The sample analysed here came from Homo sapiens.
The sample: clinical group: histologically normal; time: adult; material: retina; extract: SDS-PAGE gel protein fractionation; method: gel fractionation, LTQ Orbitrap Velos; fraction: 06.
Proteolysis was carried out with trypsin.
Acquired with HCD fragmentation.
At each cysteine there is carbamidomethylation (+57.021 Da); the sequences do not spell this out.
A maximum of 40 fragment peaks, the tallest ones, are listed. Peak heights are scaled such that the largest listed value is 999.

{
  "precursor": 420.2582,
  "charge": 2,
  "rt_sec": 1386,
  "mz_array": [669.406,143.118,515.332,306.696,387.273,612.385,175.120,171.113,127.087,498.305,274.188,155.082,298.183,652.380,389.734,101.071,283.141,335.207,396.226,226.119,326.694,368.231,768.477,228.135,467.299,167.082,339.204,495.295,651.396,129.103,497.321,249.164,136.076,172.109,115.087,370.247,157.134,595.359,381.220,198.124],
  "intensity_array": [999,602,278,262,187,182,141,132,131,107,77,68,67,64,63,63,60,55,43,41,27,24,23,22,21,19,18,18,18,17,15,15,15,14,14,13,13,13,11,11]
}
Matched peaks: y1 +R at 175.120, y2 +V at 274.188, y3 +L at 387.273, y4 +Q at 515.332, y5 +P at 612.385, y5++ at 306.696, y6 +G at 669.406, y6++ at 335.207, y7 +V at 768.477, b2 +AV at 171.113, b3 +G at 228.135, y3-NH3 at 370.247, y4-H2O at 497.321, y4-NH3 at 498.305, y5-NH3 at 595.359, y5-NH3++ at 298.183, y6-NH3 at 652.380, y6-NH3++ at 326.694, a2 at 143.118, int GP-CO at 127.087, int GP at 155.082, int PQ-CO at 198.124, int PQ at 226.119, int GPQ at 283.141, int PQL at 339.204, int GPQL at 396.226, imm(Q) at 101.071
Possible identities:
  AVGPQLVR: 0.99
Modified residues: none
Error: -0.8 ppm
Matched intensity: 93%
Taxon: Homo sapiens
Neutral mass: 838.502 Da